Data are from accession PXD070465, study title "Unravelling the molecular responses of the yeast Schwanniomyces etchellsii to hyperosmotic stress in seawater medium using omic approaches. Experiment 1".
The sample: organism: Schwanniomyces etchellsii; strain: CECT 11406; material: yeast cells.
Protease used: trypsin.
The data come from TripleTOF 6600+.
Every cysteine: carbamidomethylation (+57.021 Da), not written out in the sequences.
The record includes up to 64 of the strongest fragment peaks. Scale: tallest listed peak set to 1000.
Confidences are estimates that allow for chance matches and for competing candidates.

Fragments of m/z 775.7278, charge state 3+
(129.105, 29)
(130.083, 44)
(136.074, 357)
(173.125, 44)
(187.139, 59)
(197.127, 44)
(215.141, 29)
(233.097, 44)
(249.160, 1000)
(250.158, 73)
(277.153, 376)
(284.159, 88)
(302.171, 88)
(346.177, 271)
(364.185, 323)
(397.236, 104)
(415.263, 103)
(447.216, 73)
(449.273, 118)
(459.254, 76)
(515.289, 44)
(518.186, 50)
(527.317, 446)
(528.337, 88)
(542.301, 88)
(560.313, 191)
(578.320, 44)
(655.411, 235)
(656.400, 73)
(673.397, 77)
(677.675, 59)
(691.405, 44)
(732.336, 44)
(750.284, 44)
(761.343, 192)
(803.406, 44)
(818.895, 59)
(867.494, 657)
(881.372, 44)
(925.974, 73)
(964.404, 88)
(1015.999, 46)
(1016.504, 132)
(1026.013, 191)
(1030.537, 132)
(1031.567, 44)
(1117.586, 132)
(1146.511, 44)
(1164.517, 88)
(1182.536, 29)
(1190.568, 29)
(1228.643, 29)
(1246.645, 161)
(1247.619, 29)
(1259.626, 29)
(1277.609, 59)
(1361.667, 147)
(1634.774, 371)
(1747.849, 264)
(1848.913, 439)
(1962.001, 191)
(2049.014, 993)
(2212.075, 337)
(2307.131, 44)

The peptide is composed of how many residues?
Length: 20 residues.

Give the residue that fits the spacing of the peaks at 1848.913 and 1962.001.
A gap of 113.088 fits leucine or isoleucine (L/I), residue mass 113.084.

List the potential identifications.
IYSLTIICDESYPDKPPSVK
Confidence in the match: 99%

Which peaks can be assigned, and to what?
136.074 (imm Y), 197.127 (LT-H2O internal), 215.141 (LT internal), 249.160 (a2), 277.153 (b2), 284.159 (PSV internal), 302.171 (SLT internal), 346.177 (b3-H2O), 364.185 (b3), 459.254 (b4-H2O), 518.186 (ICDE internal), 527.317 (y5), 560.313 (b5-H2O), 578.320 (b5), 655.411 (y6), 673.397 (b6-H2O), 691.405 (b6), 761.343 (y13^2+), 867.494 (y8), 1015.999 (y18-H2O^2+), 1016.504 (y18-NH3^2+), 1030.537 (y9), 1117.586 (y10), 1190.568 (b10-H2O), 1228.643 (y11-H2O), 1246.645 (y11), 1277.609 (b11-H2O), 1361.667 (y12), 1634.774 (y14), 1747.849 (y15), 1848.913 (y16), 1962.001 (y17), 2049.014 (y18), 2212.075 (y19)

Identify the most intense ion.
The ion at m/z 249.160 is a2, corresponding to the first 2 residues (IY), charge 1+, minus CO.

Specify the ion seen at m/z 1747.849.
The ion observed at m/z 1747.849 is y15. It represents the last 15 residues (IICDESYPDKPPSVK), charge 1+.

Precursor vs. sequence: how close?
The calculated m/z is 775.7276, so the error is +0.2 ppm.